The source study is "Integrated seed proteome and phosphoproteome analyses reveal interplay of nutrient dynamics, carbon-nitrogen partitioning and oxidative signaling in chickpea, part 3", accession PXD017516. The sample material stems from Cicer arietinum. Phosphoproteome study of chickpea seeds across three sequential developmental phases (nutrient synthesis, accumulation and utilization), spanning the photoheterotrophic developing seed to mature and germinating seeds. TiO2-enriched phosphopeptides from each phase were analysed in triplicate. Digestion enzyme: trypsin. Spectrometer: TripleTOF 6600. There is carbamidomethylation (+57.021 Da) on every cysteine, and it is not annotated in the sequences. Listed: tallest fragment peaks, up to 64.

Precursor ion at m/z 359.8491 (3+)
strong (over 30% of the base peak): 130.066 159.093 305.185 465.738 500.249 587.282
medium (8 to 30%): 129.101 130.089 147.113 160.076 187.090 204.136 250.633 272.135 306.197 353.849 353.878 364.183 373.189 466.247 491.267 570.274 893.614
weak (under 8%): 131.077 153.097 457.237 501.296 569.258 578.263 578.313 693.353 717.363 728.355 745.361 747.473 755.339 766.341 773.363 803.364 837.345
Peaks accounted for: 147.113 (y1 +K), 204.136 (y2 +G), 305.185 (y3 +T), 153.097 (y3(2+)), 491.267 (y4 +W), 272.135 (b2 +DR), 500.249 (b4 +LD), 250.633 (b4(2+)), 587.282 (b5 +S), 773.363 (b6 +W), 130.089 (y1-17), 755.339 (b6-18), 353.849 (parent-18(3+)), 159.093 (imm. W)
Candidate: DRLDSWTGK
Estimated confidence: confident
Chemical formula: C46H72N14O16; Monoisotopic mass: 1076.5251 Da; Error: +0.4 ppm; Cleavages seen: 6 of 8; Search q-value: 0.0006; Source protein: 26S proteasome non-ATPase regulatory subunit 13 homolog B (LOC101505630, A0A1S2YZP5); Organism: Cicer arietinum